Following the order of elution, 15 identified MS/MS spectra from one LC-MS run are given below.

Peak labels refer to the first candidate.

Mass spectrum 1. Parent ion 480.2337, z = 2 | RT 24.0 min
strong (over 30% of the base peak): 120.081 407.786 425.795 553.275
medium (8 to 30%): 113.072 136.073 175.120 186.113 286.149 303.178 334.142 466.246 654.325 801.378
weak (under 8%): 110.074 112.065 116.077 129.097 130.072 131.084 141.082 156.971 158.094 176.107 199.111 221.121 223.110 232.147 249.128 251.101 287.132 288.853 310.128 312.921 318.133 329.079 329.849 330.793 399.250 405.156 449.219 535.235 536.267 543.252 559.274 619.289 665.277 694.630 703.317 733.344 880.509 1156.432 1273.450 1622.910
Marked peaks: [(120.081, "F immonium"), (131.084, "a2"), (136.073, "Y immonium"), (158.094, "y1-17"), (175.120, "y1"), (286.149, "y3-17"), (303.178, "y3"), (449.219, "y4-17"), (466.246, "y4"), (553.275, "y5"), (654.325, "y6")]
Match: GTFTSYAGR (prob. 0.99)
Formula: C42H62N12O14; Monoisotopic mass: 958.4508 Da; Precursor error: +2.1 ppm; Explained intensity: 43%; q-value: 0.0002; Measured neutral mass: 958.453 Da; Order not shown by the fragments: G1-F3, A7-G8

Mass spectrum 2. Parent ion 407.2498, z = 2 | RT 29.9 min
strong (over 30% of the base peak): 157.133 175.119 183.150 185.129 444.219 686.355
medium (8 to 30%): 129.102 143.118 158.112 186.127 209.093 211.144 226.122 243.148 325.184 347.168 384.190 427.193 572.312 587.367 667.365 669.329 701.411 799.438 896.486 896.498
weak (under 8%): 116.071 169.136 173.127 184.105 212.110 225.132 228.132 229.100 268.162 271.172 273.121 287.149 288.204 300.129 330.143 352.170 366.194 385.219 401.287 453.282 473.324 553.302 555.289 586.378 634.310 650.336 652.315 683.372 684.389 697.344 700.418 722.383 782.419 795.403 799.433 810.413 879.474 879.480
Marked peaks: [(175.119, "y1"), (228.132, "b2"), (271.172, "y2-17"), (288.204, "y2"), (401.287, "y3"), (586.378, "y5"), (683.372, "y6-17"), (700.418, "y6")]
Match: INNALLR (prob. 0.90)
Formula: C35H64N12O10; Monoisotopic mass: 812.4868 Da; Precursor error: -2.2 ppm; Explained intensity: 9%; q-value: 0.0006; Measured neutral mass: 812.485 Da; Order not shown by the fragments: N3-A4

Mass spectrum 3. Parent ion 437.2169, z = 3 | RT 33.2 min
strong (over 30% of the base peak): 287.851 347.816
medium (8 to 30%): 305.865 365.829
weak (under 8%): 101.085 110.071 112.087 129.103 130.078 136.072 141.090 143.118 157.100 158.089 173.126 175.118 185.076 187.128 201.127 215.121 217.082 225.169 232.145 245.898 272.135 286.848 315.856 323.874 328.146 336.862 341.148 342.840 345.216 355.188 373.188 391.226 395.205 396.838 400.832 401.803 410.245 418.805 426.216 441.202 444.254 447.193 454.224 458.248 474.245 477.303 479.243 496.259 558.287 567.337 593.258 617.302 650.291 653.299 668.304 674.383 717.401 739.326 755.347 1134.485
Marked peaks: [(112.087, "R-17 immonium"), (129.103, "a2"), (157.100, "b2"), (175.118, "y1"), (341.148, "b4-18"), (395.205, "y3"), (454.224, "b5-18"), (496.259, "y4"), (593.258, "y5-18"), (650.291, "y6-18"), (668.304, "y6"), (739.326, "y7")]
Match: VGDSIVAGDTYGR (prob. 0.90)
Formula: C55H88N16O21; Monoisotopic mass: 1308.6310 Da; Precursor error: -1.6 ppm; Explained intensity: 11%; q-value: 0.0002; Measured neutral mass: 1308.629 Da; Order not shown by the fragments: V1-G2, D3-V6, G8-D9, Y11-G12

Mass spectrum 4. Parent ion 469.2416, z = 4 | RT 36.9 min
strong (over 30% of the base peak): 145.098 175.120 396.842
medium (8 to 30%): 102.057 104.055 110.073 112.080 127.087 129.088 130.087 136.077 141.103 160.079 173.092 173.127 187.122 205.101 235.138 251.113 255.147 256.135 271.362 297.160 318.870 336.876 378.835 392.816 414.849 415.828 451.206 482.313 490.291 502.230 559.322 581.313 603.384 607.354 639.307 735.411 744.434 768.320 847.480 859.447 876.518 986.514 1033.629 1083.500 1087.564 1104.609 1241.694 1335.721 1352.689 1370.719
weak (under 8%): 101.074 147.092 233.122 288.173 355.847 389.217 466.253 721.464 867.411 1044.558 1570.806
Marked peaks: [(102.057, "E immonium"), (104.055, "M immonium"), (110.073, "H immonium"), (175.120, "y1"), (205.101, "a2"), (490.291, "y4"), (502.230, "int TRED"), (603.384, "y5"), (986.514, "y8-17"), (1087.564, "y9-17"), (1104.609, "y9"), (1352.689, "y11-18"), (1370.719, "y11"), (1570.806, "y13")]
Match: MTATVEHTREDLTTIR (prob. 0.90)
Formula: C77H132N24O28S; Monoisotopic mass: 1872.9364 Da; Precursor error: +0.5 ppm; Explained intensity: 23%; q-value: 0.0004; Measured neutral mass: 1872.937 Da; Order not shown by the fragments: M1-A3, T4-V5, E6-H7, T8-D11, T13-I15

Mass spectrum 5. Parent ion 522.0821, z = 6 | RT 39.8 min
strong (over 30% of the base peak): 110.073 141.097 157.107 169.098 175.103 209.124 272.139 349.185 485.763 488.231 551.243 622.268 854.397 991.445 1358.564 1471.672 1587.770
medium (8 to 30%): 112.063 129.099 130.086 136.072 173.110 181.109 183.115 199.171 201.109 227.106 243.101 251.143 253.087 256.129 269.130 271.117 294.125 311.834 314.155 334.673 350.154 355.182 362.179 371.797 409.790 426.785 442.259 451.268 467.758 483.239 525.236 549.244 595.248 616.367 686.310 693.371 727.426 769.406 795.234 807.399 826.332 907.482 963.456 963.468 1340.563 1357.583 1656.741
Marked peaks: [(110.073, "H immonium"), (271.117, "b2-17"), (349.185, "y3"), (488.231, "b4"), (551.243, "y5"), (854.397, "b8"), (963.456, "a9"), (991.445, "b9"), (1340.563, "b12-18"), (1358.564, "b12"), (1471.672, "b13"), (1656.741, "b15")]
Match: MRAEAHTGHHDDINAPELGTAPALASDSSR (prob. 0.90)
Formula: C128H203N43O47S; Monoisotopic mass: 3126.4537 Da; Precursor error: -1.5 ppm; Explained intensity: 29%; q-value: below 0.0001; Measured neutral mass: 3126.449 Da; Order not shown by the fragments: M1-E4, A5-G8, H10-D12, N14-A15, P16-A25, S26-D27, S28-R30

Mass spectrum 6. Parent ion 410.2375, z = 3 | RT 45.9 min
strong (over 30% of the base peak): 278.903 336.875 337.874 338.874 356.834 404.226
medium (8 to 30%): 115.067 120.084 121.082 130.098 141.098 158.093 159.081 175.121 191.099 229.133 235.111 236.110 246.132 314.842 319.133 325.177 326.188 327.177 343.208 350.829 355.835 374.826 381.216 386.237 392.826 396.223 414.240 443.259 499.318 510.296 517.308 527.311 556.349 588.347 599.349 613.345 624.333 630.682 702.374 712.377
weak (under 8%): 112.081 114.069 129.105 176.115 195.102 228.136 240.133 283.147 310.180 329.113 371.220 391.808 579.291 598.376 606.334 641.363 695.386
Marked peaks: [(115.067, "y2-17^2"), (158.093, "y1-17"), (175.121, "y1"), (229.133, "y2-17"), (396.223, "b4-18"), (404.226, "y4"), (414.240, "b4"), (510.296, "b5-17"), (517.308, "y5"), (527.311, "b5"), (588.347, "y6"), (624.333, "b6-17"), (641.363, "b6"), (695.386, "b7-17")]
Match: KGDLINAISAAR (prob. 0.99)
Formula: C52H93N17O17; Monoisotopic mass: 1227.6935 Da; Precursor error: -2.3 ppm; Explained intensity: 23%; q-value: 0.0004; Measured neutral mass: 1227.691 Da; Order not shown by the fragments: K1-L4, S9-A11

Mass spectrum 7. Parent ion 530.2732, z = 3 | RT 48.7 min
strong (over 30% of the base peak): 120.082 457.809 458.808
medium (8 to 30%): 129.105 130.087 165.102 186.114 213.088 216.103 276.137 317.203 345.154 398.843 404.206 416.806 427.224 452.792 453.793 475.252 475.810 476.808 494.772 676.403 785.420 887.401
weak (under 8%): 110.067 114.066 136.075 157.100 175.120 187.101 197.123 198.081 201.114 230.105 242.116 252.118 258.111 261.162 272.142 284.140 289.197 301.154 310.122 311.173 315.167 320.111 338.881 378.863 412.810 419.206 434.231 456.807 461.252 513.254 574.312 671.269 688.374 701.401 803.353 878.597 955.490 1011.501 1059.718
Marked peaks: [(120.082, "F immonium"), (130.087, "y1-17"), (276.137, "b2"), (345.154, "b3-18"), (475.252, "y5"), (574.312, "y6"), (688.374, "y7"), (785.420, "y8")]
Match: FQSVINDPNVADAAK (prob. 0.90)
Formula: C69H109N19O24; Monoisotopic mass: 1587.7893 Da; Precursor error: +5.3 ppm; Explained intensity: 15%; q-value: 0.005; Measured neutral mass: 1587.798 Da; Order not shown by the fragments: F1-Q2, S3-D7, A11-K15

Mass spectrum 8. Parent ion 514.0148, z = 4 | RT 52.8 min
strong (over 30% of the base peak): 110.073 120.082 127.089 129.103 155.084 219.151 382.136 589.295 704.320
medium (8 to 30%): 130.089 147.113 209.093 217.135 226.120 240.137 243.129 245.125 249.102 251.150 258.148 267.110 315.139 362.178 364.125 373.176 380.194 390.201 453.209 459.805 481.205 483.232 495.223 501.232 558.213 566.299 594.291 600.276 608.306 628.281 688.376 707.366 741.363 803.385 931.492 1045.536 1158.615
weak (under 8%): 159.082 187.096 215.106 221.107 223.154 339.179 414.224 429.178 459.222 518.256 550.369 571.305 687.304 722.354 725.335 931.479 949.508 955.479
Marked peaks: [(110.073, "H immonium"), (120.082, "F immonium"), (127.089, "a2"), (129.103, "y1-18"), (130.089, "y1-17"), (147.113, "y1"), (155.084, "b2"), (223.154, "int HL-28"), (251.150, "int HL"), (258.148, "y2-18"), (267.110, "int EH"), (364.125, "int DEH-18"), (373.176, "y3-17"), (380.194, "int EHL"), (382.136, "int DEH"), (390.201, "y3"), (459.222, "int PFVD"), (481.205, "int VDEH"), (495.223, "int DEHL"), (501.232, "y4-17"), (518.256, "y4"), (571.305, "y10-17^2"), (589.295, "y5"), (687.304, "y6-17"), (704.320, "y6"), (803.385, "y7"), (931.479, "y8"), (1045.536, "y9"), (1158.615, "y10")]
Match: GPFVDEHLLNKVDAQNEK (prob. 0.99)
Formula: C90H141N25O30; Monoisotopic mass: 2052.0276 Da; Precursor error: +1.2 ppm; Explained intensity: 64%; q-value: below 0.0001; Measured neutral mass: 2052.030 Da; Order not shown by the fragments: G1-P2, F3-L8, N16-E17

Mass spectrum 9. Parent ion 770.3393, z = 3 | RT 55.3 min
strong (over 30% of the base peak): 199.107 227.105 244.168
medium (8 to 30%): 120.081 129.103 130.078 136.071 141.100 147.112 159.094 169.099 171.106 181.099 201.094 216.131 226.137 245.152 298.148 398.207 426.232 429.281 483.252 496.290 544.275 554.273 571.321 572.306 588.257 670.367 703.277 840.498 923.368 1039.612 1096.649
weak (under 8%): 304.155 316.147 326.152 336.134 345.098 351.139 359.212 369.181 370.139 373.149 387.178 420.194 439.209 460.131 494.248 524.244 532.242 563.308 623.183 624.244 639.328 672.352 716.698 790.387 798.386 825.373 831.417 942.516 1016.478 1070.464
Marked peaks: [(120.081, "F immonium"), (129.103, "y1-18"), (147.112, "y1"), (159.094, "W immonium"), (244.168, "y2"), (373.149, "int GWE"), (426.232, "int PAEK"), (483.252, "int PAEKG"), (588.257, "y6"), (703.277, "y7"), (923.368, "y9"), (1070.464, "y10")]
Match: GSPEPAEKGWEAFGYDGGDDPK (prob. 0.90)
Formula: C102H141N25O37; Monoisotopic mass: 2307.9920 Da; Precursor error: +1.8 ppm; Explained intensity: 33%; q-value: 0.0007; Measured neutral mass: 2307.996 Da; Order not shown by the fragments: G1-A12, G14-Y15, G17-D20

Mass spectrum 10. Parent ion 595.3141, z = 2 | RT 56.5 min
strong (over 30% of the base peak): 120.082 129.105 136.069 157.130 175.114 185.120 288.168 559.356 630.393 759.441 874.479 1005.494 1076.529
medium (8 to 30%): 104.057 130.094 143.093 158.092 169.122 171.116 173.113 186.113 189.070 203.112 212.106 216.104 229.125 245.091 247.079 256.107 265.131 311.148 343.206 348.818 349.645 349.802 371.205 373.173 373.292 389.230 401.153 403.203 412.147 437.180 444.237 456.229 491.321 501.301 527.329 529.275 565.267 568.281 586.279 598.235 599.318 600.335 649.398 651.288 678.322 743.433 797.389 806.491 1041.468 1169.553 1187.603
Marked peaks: [(158.092, "y1-17"), (559.356, "y5"), (630.393, "y6"), (759.441, "y7"), (874.479, "y8"), (1005.494, "y9"), (1076.529, "y10")]
Match: IAMDEAGITLR (prob. 0.99)
Formula: C50H88N14O17S; Monoisotopic mass: 1188.6173 Da; Precursor error: -3.0 ppm; Explained intensity: 21%; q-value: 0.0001; Measured neutral mass: 1188.614 Da; Order not shown by the fragments: G7-R11

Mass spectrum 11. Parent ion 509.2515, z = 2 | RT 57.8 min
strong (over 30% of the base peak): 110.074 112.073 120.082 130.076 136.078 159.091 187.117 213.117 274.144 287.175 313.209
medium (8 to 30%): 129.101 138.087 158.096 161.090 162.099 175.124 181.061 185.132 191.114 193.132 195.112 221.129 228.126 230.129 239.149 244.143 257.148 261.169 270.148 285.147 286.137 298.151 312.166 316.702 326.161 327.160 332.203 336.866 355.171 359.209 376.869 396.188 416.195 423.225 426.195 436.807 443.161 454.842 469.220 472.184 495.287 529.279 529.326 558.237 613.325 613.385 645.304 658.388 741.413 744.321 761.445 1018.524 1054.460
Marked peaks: [(129.101, "a2"), (159.091, "W immonium"), (161.090, "y2"), (286.137, "b3"), (744.321, "b7")]
Match: VGENSWAIAA (prob. 0.90)
Formula: C45H68N12O15; Monoisotopic mass: 1016.4927 Da; Precursor error: -4.2 ppm; Explained intensity: 7%; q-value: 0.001; Measured neutral mass: 1016.488 Da; Order not shown by the fragments: V1-E3, N4-A7

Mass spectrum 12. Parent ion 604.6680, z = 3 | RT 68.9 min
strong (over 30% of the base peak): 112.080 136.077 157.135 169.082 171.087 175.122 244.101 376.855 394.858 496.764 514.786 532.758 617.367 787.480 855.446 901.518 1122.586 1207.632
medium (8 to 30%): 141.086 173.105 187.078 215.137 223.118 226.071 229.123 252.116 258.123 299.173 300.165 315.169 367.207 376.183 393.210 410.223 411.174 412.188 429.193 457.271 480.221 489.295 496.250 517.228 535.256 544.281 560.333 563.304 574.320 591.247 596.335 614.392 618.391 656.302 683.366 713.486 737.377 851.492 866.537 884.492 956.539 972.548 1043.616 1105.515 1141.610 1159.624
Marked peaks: [(157.135, "a2"), (175.122, "y1"), (299.173, "b3"), (315.169, "int GASV"), (617.367, "y6"), (787.480, "y8"), (884.492, "y9-17"), (901.518, "y9"), (972.548, "y10"), (1043.616, "y11"), (1141.610, "y12-17")]
Match: LANELLDAANGLGASVKR (prob. 0.90)
Formula: C77H134N24O26; Monoisotopic mass: 1810.9901 Da; Precursor error: -4.4 ppm; Explained intensity: 23%; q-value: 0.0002; Measured neutral mass: 1810.982 Da; Order not shown by the fragments: L1-N3, E4-D7, G11-L12, G13-K17

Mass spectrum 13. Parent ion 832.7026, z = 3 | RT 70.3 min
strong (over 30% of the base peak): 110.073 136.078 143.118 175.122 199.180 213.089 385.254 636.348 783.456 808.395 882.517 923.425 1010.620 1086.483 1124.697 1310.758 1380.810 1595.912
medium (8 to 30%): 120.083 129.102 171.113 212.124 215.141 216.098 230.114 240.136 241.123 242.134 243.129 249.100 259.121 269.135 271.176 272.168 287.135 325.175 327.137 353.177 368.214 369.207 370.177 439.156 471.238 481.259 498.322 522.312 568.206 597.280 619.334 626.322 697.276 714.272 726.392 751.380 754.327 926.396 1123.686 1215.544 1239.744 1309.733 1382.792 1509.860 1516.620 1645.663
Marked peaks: [(110.073, "H immonium"), (120.083, "F immonium"), (136.078, "Y immonium"), (175.122, "y1"), (199.180, "a2"), (271.176, "y2-17"), (439.156, "int HEGD"), (522.312, "y4"), (636.348, "y5"), (751.380, "y6"), (808.395, "y7"), (923.425, "y8"), (1086.483, "y9"), (1215.544, "y10"), (1516.620, "y13"), (1645.663, "y14")]
Match: LLPDFQHEGDEEYDGDNSFLR (prob. 0.99)
Formula: C109H154N28O40; Monoisotopic mass: 2495.0877 Da; Precursor error: -0.7 ppm; Explained intensity: 32%; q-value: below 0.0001; Measured neutral mass: 2495.086 Da; Order not shown by the fragments: L1-H7, G9-E11, S18-L20

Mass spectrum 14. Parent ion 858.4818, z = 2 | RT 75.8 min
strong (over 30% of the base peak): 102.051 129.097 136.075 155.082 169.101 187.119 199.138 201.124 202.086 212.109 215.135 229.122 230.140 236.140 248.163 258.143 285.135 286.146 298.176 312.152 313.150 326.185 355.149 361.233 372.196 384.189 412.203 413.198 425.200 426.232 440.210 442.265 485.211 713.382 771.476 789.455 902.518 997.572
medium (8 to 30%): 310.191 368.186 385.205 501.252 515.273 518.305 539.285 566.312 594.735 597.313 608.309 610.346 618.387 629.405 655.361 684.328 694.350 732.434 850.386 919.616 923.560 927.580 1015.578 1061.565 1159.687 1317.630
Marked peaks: [(155.082, "b2-18"), (212.109, "b3-18"), (248.163, "y2"), (539.285, "b6-18"), (618.387, "y6"), (732.434, "y7"), (789.455, "y8"), (1159.687, "y12")]
Match: ATGLDVSGLIGNSAVLTK (prob. 0.90)
Formula: C74H130N20O26; Monoisotopic mass: 1714.9465 Da; Precursor error: +1.5 ppm; Explained intensity: 16%; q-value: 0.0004; Measured neutral mass: 1714.949 Da; Order not shown by the fragments: A1-V6, S7-I10, S13-L16, T17-K18

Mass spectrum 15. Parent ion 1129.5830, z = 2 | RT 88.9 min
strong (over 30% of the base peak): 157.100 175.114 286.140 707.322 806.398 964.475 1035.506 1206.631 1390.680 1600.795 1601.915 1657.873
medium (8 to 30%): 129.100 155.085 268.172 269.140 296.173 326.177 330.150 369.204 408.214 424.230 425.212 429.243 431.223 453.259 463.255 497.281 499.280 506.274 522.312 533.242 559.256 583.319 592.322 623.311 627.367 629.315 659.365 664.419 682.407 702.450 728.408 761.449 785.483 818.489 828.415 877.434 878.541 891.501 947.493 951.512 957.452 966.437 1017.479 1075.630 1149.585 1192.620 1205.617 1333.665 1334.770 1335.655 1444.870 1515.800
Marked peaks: [(129.100, "a2"), (157.100, "b2"), (286.140, "b3"), (583.319, "b6-18"), (707.322, "y7"), (806.398, "y8"), (877.434, "y9"), (964.475, "y10"), (1017.479, "y11-18"), (1035.506, "y11"), (1205.617, "y13"), (1206.631, "b13-17"), (1333.665, "y14"), (1390.680, "y15"), (1657.873, "y18")]
Match: GVEITTGPLGQGLASAVGMAMAAR (prob. 0.90)
Formula: C95H164N28O31S2; Monoisotopic mass: 2257.1559 Da; Precursor error: -2.0 ppm; Explained intensity: 37%; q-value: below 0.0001; Measured neutral mass: 2257.151 Da; Order not shown by the fragments: G1-V2, I4-T6, G7-L9, G12-L13, G18-R24

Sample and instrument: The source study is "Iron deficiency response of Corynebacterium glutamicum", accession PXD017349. The sample under study is from Corynebacterium glutamicum ATCC 13032. The study examines how the soil bacterium Corynebacterium glutamicum adjusts its proteome to iron limitation during growth in glucose minimal medium. Wild-type cells were grown with regular (36 µM) or low (1 µM) iron in biological triplicates, with technical replicates, and harvested in late exponential phase. They were analysed by shotgun nanoLC-MS/MS and SWATH-MS quantification. Cells disrupted by bead beating; soluble proteins digested in solution with trypsin; ultrafiltered through a 10 kDa filter; nanoLC-MS/MS shotgun (DDA) and SWATH-MS on a TripleTOF 6600. Sample conditions: strain: ATCC 13032; genotype: wild type; material: cells; medium: glucose minimal medium; time: late exponential phase; treatment: regular iron; dose: 36 µM iron. Enzyme used for proteolysis: trypsin. What were the spectra measured on? TripleTOF 6600.